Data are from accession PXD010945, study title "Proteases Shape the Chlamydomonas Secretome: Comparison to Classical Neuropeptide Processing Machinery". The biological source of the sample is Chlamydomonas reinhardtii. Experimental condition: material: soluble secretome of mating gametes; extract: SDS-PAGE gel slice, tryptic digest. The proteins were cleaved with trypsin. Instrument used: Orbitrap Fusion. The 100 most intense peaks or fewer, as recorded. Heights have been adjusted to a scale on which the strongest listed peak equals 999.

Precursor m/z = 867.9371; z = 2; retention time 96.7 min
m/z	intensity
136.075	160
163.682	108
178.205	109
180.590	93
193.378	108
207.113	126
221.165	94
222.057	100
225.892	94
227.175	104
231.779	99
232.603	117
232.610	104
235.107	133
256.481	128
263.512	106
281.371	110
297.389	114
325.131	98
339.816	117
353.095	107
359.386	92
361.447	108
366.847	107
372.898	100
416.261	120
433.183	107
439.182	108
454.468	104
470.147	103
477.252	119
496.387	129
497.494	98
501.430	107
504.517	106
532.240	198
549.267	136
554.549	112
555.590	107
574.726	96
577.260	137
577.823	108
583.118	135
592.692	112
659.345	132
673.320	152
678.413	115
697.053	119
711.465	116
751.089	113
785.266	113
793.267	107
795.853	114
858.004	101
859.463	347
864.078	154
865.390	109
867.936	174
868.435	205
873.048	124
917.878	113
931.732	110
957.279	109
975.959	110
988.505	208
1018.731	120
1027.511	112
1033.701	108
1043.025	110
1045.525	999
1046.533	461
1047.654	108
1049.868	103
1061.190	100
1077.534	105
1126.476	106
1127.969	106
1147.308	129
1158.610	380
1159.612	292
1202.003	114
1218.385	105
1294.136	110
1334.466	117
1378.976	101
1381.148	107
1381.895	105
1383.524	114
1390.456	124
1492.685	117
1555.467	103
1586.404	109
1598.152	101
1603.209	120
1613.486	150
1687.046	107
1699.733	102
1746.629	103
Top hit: YADNLLGESLQDQLR
Reliability: confident, 99%
Calculated monoisotopic mass: 1733.8584 Da
Bond coverage: 7 of 14
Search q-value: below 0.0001
From protein: VHS domain-containing protein (CHLRE_13g585100v5, A0A2K3D0P9)
Organism: Chlamydomonas reinhardtii
Ion assignments: 136.075 immonium Y, 207.113 a2, 235.107 b2, 416.261 y3, 549.267 a5, 577.260 b5, 659.345 y5, 673.320 b6-NH3, 859.463 y7, 867.936 parent^2, 868.435 parent^2 13C, 988.505 y8, 1027.511 y9-H2O, 1045.525 y9, 1046.533 y9 13C, 1158.610 y10, 1159.612 y10 13C